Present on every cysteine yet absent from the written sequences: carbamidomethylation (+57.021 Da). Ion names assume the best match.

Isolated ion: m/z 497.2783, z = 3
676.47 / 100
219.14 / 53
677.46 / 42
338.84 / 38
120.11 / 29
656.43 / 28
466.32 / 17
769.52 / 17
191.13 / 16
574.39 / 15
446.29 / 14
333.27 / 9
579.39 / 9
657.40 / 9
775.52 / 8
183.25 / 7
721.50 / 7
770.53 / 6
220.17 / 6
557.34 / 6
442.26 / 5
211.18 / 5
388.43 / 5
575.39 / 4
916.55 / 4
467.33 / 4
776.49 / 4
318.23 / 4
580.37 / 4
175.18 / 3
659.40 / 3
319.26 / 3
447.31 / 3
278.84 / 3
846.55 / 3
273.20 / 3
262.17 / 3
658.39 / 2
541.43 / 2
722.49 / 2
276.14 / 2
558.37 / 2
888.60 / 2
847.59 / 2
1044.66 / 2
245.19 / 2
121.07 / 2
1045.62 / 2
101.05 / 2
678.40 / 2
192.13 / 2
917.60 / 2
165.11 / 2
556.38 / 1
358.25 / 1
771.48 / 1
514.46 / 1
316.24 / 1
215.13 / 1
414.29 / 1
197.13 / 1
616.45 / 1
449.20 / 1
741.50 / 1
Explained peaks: Imm-F at 120.11, b6+ at 656.43, y8-H2O++ at 466.32, b7+ at 769.52, y5+ at 574.39, y4+ at 446.29, y3+ at 333.27, b10++ at 579.39, b6+ isotope at 657.40, y6+ at 721.50, b7+ isotope at 770.53, y5-NH3+ at 557.34, b4+ at 442.26, y5+ isotope at 575.39, b8+ at 916.55, y1+ at 175.18, y4+ isotope at 447.31, y2+ at 262.17, b5+ at 541.43, y6+ isotope at 722.49, y5-NH3+ isotope at 558.37, b8+ isotope at 917.60
Best hit: REGVVDLFQLASR
Assignment confidence: 99%
Alternative assignments: n/a
PTMs: none | Intensity explained: 36% | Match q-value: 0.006 | Source protein: Uncharacterized protein (TGME49_225020, S8G5Q1) | Residues: 267-279 | Taxon: Toxoplasma gondii

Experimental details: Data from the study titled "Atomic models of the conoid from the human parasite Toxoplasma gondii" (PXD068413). This sample is of Toxoplasma gondii origin. The digestion used trypsin. The experiment used Orbitrap Eclipse as its mass spectrometer. Fragment m/z values are accurate only to about 0.5.